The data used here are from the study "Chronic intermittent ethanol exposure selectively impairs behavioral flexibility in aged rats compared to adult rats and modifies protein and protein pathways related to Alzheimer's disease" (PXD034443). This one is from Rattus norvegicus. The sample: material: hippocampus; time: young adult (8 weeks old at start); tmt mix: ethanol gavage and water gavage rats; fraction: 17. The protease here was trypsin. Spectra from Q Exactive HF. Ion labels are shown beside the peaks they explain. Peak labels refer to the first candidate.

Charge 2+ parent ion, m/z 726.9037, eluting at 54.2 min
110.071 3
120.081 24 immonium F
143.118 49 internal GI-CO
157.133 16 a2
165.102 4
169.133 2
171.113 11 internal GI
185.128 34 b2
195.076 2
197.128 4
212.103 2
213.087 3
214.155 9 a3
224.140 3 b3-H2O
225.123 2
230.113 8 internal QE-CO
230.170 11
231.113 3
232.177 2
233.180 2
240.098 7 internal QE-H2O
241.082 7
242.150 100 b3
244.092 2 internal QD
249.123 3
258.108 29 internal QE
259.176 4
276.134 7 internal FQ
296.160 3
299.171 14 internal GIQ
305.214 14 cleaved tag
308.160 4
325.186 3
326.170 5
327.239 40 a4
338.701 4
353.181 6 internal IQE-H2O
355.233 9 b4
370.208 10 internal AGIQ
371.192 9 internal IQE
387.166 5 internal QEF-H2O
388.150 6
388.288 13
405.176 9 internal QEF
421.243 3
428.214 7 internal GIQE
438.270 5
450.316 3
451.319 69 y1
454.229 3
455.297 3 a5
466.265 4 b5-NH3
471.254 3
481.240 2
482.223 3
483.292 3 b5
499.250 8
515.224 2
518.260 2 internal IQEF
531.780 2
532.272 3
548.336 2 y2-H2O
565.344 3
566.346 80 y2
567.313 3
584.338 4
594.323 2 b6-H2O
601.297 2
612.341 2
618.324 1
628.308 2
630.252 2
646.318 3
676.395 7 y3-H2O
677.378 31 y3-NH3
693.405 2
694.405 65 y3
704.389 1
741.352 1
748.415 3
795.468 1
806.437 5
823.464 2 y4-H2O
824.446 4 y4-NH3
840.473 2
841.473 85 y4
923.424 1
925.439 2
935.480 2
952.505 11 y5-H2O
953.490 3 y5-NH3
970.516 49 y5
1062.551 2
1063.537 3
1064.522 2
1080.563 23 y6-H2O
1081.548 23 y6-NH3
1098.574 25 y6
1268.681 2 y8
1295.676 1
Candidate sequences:
1. LAGIQEFQDK(tmtpro) (prob. 99%)
Modified residues: a TMTpro tag on K10
Mass error: -1.1 ppm
Intensity explained: 84%
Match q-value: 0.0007